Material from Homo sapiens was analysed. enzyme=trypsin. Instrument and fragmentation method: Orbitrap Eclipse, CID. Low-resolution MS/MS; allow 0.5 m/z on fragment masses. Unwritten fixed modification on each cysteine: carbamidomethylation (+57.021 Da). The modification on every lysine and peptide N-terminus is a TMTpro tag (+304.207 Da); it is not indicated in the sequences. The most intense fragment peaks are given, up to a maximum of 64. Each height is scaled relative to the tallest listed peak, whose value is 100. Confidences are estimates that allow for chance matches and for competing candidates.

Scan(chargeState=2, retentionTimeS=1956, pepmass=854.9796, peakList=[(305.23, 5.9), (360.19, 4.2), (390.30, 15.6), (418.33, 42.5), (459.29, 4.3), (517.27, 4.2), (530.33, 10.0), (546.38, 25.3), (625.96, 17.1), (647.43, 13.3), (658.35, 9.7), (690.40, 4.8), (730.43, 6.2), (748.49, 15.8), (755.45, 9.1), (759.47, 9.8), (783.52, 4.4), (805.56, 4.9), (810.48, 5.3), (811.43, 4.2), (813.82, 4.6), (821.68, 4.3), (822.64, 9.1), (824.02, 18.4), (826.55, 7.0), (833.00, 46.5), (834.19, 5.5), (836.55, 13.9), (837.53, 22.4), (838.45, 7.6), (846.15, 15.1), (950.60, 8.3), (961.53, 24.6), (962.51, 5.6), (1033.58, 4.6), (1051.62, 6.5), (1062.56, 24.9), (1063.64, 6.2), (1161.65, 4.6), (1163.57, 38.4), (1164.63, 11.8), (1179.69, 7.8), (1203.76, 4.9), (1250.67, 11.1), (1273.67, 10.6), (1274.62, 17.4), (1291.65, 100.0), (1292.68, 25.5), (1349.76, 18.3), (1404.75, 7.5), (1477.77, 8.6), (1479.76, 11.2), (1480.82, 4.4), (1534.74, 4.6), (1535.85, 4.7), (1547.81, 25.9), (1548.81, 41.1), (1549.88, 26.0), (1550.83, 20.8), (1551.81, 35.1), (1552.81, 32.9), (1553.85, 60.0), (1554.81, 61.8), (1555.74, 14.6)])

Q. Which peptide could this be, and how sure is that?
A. IQTTTTTQAVQGR (0.99)

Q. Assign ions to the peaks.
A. 360.19 is y3 | 390.30 is a1 | 418.33 is b1 | 459.29 is y4 | 530.33 is y5 | 546.38 is b2 | 647.43 is b3 | 658.35 is y6 | 730.43 is b4-18 | 748.49 is b4 | 759.47 is y7 | 846.15 is p-18(2+) | 950.60 is b6 | 961.53 is y9 | 962.51 is y9 iso1 | 1033.58 is b7-18 | 1051.62 is b7 | 1062.56 is y10 | 1063.64 is y10 iso1 | 1161.65 is b8-18 | 1163.57 is y11 | 1164.63 is y11 iso1 | 1179.69 is b8 | 1250.67 is b9 | 1273.67 is y12-18 | 1274.62 is y12-17 | 1291.65 is y12 | 1292.68 is y12 iso1 | 1349.76 is b10 | 1477.77 is b11 | 1534.74 is b12 | 1535.85 is b12 iso1

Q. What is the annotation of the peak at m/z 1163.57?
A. The peak at m/z 1163.57 is the ion y11, which here means the last 11 residues (TTTTTQAVQGR), charge 1+.

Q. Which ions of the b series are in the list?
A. b1, b2, b3, b4, b6, b7, b8, b9, b10, b11 and b12.

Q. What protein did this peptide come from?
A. Neurobeachin (NBEA, Q8NFP9), residues 1280 to 1292.